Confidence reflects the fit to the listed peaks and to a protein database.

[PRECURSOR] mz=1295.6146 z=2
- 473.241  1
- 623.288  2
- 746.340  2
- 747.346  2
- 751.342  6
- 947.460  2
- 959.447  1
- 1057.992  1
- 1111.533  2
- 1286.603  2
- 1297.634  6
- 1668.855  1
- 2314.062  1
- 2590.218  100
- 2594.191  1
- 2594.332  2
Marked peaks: y4 (473.241) | b5 (623.288) | y7 (746.340) | b6 (751.342) | b8 (947.460) | y9 (959.447) | y19²⁺ (1057.992) | prec-H2O²⁺ (1286.603) | y21 (2314.062) | prec (2590.218)
First choice: LYQAM[Oxidation]QPVYTSGIYNVGSENPSR, 90%
Modifications: oxidation on M5
Monoisotopic mass: 2589.2170 Da
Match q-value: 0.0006
Observed mass: 2589.215 Da

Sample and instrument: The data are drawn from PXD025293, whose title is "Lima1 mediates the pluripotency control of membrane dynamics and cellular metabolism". Origin (species): Mus musculus. Proximity-biotinylated lysates (1 mg) digested with LysC/trypsin; biotinylated peptides enriched with anti-biotin antibody beads; C18 Stage tips; nanoElute C18 90 min gradient; timsTOF Pro positive mode PASEF. Conditions of this sample: treatment: proximity-dependent biotinylation of Lima1 interactors; extract: anti-biotin antibody enrichment of biotinylated peptides. For digestion, trypsin was used. Instrument for these spectra: timsTOF Pro. Multiply charged fragments may be listed at their singly charged m/z, since the data were charge-deconvoluted.